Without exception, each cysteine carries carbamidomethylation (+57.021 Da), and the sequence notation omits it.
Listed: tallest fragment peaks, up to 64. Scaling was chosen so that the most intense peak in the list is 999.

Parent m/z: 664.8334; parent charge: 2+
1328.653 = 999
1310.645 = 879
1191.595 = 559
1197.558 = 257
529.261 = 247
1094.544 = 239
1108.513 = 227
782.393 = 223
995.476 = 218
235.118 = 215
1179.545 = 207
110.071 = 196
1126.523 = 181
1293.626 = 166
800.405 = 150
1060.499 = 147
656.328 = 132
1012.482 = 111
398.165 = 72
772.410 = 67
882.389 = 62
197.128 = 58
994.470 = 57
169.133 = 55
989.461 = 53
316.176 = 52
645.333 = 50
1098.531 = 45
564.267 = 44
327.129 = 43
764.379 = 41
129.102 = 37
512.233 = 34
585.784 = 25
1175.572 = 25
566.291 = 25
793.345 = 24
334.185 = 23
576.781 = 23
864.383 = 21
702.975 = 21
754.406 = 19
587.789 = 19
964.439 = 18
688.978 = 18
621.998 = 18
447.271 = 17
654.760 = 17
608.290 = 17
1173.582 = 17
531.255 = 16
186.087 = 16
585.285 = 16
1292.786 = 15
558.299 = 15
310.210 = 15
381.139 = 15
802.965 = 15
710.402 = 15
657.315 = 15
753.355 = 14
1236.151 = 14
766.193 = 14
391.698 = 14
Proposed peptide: HPVIESHPDNAL (prob. 99%)
Modifications: none
Chemical formula: C58H89N17O19
Precursor error: +0.1 ppm
Explained intensity: 72%
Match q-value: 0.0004
Protein: NEDD8-activating enzyme E1 regulatory subunit (NAE1, Q13564)
Taxon: Homo sapiens
Measured neutral mass: 1327.652 Da
Stretches of unproven order: S6-H7, P8-D9
Peak annotations: 529.26 y5, 753.36 y7, 882.39 y8, 995.48 y9, 1094.54 y10, 1191.60 y11, 235.12 b2, 334.19 b3, 447.27 b4, 800.41 b7, 1012.48 b9, 1126.52 b10, 1197.56 b11, 512.23 y5-NH3, 864.38 y8-H2O, 1173.58 y11-H2O, 587.79 y11-NH3^2, 316.18 b3-H2O, 558.30 b5-H2O, 645.33 b6-H2O, 782.39 b7-H2O, 391.70 b7-H2O^2, 994.47 b9-H2O, 1108.51 b10-H2O, 1179.55 b11-H2O, 772.41 a7, 1098.53 a10, 1328.65 prec, 169.13 int PV-CO, 186.09 int NA, 197.13 int PV, 310.21 int PVI, 327.13 int PDN, 398.17 int PDNA, 110.07 immonium H

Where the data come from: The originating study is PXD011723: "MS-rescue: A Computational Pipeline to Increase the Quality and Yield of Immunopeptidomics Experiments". Sample organism: Homo sapiens. Sample conditions: strain: Jurkat; material: cells; health: T-cell acute lymphoblastic leukemia; treatment: lysis with Triton X-100; dose: 0.113% (w/v); detergent concentration: high relative to critical micelle concentration; extract: HLA class I immunoprecipitation (W6/32); fraction: pooled odd fractions. Protease: none. Note that the instrument was Orbitrap Fusion Lumos.